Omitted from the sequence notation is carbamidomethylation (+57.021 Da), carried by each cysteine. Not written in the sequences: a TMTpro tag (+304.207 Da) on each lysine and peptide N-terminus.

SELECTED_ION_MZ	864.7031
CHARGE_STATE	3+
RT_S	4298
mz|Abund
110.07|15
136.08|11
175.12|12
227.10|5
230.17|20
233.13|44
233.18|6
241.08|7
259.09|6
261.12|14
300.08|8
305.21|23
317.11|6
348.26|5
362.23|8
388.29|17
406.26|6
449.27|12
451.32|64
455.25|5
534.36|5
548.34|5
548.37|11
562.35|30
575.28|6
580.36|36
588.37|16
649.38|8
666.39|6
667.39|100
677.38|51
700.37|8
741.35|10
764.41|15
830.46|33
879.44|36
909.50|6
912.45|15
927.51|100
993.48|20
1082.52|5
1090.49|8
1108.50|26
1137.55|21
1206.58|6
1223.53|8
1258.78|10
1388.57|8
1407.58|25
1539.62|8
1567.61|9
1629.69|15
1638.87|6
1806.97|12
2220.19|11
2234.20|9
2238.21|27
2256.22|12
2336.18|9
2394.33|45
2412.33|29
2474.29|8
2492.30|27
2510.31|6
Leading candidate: GSLDSDNDDS[+79.9663]DCPYSEK (confidence 0.99)
Modifications: phosphorylation on S10 | Calculated monoisotopic mass: 2591.0868 Da | Mass error: +0.3 ppm | Matched intensity: 61% | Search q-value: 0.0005
Identified fragments:
927.51 → y(5)+
667.39 → y(3)+
451.32 → y(1)+
677.38 → b(4)+
233.13 → int. PY-CO
580.36 → y(2)+
879.44 → b(6)+
830.46 → y(4)+
562.35 → b(3)+
1108.50 → b(8)+
1407.58 → b(11)-H3PO4+
305.21 → whole tag
993.48 → b(7)+
764.41 → b(5)+
261.12 → int. PY
449.27 → b(2)+
136.08 → imm. Y
1567.61 → b(12)-H3PO4+
649.38 → y(3)-H2O+
362.23 → b(1)+
1090.49 → b(8)-H2O+
1223.53 → b(9)+
909.50 → y(5)-H2O+
317.11 → int. SDN
455.25 → y(5)-H2O++
534.36 → a(3)+

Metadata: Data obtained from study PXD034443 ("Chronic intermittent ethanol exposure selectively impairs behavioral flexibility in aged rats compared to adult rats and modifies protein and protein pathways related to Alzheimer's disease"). Species sampled: Rattus norvegicus. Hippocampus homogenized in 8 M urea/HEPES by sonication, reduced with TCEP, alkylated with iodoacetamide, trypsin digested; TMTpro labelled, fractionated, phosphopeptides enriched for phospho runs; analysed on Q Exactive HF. Digestion protease: trypsin. Acquired on Q Exactive HF.